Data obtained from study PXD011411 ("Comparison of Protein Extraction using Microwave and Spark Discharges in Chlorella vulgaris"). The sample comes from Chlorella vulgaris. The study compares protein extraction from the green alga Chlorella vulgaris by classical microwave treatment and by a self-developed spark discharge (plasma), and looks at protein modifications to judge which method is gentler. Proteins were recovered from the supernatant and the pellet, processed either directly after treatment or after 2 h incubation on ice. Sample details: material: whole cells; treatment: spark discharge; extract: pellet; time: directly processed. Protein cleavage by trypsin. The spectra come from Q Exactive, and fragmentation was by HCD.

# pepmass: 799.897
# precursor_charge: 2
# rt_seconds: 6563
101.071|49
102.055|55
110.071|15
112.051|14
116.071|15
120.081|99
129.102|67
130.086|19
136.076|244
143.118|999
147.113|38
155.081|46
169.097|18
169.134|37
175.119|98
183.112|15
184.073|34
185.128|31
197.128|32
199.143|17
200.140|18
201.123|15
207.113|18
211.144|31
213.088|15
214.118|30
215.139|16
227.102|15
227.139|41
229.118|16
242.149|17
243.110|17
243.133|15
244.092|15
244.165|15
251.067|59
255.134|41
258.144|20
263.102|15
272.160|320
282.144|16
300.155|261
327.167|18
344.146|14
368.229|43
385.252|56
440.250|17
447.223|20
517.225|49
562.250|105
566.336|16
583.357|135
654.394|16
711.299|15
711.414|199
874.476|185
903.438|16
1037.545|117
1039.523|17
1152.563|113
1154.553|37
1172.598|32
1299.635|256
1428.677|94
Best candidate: [Carbamidomethyl]-IEFDYYGAPTPLR
Conf.: fairly high
Modifications: carbamidomethylation on the N-terminus
Calculated monoisotopic mass: 1597.7777 Da
Bond coverage: 10 of 12
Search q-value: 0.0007
Stretches of unproven order: P9-T10, P11-L12
Assigned peaks:
143.118: a1
272.160: a2
300.155: b2
1299.635: y11
136.076: imm. Y
711.414: y7
874.476: y8
583.357: y5
1037.545: y9
1152.563: y10
562.250: b4
120.081: imm. F
175.119: y1
1428.677: y12
385.252: y3
102.055: imm. E
368.229: y3-NH3
211.144: int. PL
447.223: b3
169.097: int. AP
327.167: int. GAPT
654.394: y6
282.144: b2-H2O
263.102: int. FD